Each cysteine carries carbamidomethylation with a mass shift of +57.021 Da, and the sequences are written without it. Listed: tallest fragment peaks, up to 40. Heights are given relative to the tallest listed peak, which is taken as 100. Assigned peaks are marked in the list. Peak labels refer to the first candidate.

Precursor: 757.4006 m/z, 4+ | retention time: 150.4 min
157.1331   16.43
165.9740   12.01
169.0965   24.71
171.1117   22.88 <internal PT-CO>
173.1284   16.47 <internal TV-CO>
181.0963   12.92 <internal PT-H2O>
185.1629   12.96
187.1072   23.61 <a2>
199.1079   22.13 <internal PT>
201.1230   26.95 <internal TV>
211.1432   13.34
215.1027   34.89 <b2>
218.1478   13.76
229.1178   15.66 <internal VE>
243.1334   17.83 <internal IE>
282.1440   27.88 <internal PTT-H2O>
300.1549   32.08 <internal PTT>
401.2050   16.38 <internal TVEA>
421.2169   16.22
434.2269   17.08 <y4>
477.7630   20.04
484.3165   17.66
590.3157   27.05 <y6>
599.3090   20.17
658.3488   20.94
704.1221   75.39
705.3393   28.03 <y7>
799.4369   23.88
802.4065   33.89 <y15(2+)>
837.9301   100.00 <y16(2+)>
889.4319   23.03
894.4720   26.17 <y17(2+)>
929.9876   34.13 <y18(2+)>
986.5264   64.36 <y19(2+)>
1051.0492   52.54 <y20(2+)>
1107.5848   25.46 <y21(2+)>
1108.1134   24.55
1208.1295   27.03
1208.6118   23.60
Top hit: VDPTTVEAIELAIAALKDDLDKDGVSAEK
Certainty: 90%
Modifications: none; Calculated monoisotopic mass: 3025.5707 Da; Matched intensity: 64%; Cleavages seen: 11 of 28; Observed mass: 3025.573 Da; Order not fixed by the main ion series: V1-D2, P3-A8, A15-K22, G24-V25, S26-K29

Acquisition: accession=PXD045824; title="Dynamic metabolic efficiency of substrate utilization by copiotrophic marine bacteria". Species listed for the study: Alteromonas macleodii and Ruegeria pomeroyi DSS-3. Conditions of this sample: strain: DSS-3; material: cells; medium: acetate. Digest: trypsin. MS instrument: Orbitrap Fusion.